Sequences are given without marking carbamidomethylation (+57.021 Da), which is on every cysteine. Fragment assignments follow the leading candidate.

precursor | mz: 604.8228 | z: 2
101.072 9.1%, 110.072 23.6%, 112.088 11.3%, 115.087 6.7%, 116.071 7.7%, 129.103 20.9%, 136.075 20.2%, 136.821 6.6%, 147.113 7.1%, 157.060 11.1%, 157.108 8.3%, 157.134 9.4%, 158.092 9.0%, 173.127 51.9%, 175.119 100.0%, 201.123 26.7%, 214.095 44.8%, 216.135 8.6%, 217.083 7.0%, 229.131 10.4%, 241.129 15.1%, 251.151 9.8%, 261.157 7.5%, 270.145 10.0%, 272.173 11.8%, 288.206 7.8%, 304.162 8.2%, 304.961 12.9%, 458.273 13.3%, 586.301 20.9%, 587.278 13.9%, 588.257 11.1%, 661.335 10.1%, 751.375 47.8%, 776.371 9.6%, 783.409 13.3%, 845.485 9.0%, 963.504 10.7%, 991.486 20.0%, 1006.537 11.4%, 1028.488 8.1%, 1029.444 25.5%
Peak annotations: 175.119 [y1 +R], 751.375 [y7], 201.123 [b2 +SI], 458.273 [b4 +TR], 963.504 [b9], 157.108 [y1-H2O], 158.092 [y1-NH3], 229.131 [y2-NH3], 991.486 [y9-NH3], 783.409 [b8-NH3], 173.127 [a2], 112.088 [Imm-R-NH3], 136.075 [Imm-Y]
Leading candidate: SITRPTGSYAR
Chance of being right: 90%
Alternative assignments: n/a
Calculated monoisotopic mass: 1207.6309 Da
Error: +0.1 ppm

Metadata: The analysed material came from Mycobacterium tuberculosis. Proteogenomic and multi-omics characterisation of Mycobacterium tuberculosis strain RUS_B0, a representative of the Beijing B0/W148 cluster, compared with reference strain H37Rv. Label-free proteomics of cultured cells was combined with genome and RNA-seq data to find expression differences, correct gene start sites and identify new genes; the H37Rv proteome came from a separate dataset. Recorded for this sample: material: cells; medium: Middlebrook 7H9 with OADC; extract: whole-cell lysate, in-gel trypsin digest. Proteins were proteolysed with trypsin. Mass spectrometer: Q Exactive.